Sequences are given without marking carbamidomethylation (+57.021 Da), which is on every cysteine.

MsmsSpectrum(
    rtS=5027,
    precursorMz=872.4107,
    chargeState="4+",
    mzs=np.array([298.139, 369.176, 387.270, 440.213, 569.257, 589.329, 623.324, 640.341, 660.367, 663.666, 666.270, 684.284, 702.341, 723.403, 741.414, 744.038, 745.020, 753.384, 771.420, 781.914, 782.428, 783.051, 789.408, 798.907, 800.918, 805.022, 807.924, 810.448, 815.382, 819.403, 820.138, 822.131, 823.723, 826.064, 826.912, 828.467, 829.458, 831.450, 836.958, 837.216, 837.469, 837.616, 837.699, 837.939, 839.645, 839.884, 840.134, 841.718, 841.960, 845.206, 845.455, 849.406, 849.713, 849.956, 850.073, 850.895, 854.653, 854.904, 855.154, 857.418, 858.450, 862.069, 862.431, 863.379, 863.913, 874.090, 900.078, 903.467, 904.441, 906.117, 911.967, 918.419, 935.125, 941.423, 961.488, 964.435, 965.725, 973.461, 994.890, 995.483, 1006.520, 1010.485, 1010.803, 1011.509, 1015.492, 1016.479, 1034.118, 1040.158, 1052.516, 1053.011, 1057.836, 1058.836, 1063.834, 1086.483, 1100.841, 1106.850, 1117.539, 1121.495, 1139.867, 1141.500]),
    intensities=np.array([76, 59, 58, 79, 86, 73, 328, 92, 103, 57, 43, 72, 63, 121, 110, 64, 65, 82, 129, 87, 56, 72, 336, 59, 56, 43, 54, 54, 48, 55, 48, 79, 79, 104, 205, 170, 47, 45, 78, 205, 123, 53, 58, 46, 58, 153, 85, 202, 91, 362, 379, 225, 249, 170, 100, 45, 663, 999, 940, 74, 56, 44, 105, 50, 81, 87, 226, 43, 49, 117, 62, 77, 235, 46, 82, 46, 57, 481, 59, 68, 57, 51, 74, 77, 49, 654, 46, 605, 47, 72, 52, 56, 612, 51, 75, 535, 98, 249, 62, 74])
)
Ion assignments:
mz,ion
387.270,y3
589.329,y5
660.367,y6
789.408,y7
904.441,y8
1117.539,y10
623.324,y11(2+)
663.666,y17(3+)
1052.516,y18(2+)
745.020,y19(3+)
849.406,y22(3+)
906.117,y24(3+)
935.125,y25(3+)
973.461,y26(3+)
1016.479,y27(3+)
1040.158,y28(3+)
1063.834,y29(3+)
1106.850,y30(3+)
854.653,y31(4+)
298.139,b3
369.176,b4
440.213,b5
569.257,b6
684.284,b7
941.423,b10
1141.500,b12
1121.495,b21(2+)
823.723,b23(3+)
900.078,b25(3+)
1034.118,b29(3+)
666.270,b7-18
854.904,y31(4+) isotope
855.154,y31(4+) 2nd isotope
1053.011,y18(2+) isotope
Peptide: APEAAEDSVAAELEDCQRALDKVNDEASDRVL
ID confidence: 0.99
Modified residues: only the fixed ones; Elemental formula: C142H232N42O58S; Calculated monoisotopic mass: 3485.6216 Da; Explained intensity: 59%; Backbone bonds with an ion: 21 of 31; Protein match: Nucleosome assembly protein (CHLRE_06g307600v5, A0A2K3DRG2); Measured neutral mass: 3485.614 Da

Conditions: Species sampled: Chlamydomonas reinhardtii. Experimental condition: run type: fraction series; strain: UTEX 90; material: whole-cell native extract; treatment: DSSO crosslinking (0.5 mM, 1 hour); extract: size exclusion chromatography fraction of native extract; fraction: SEC fraction 19. Proteins were cut into peptides with chymotrypsin. Data were collected with CID fragmentation on Orbitrap Fusion Lumos.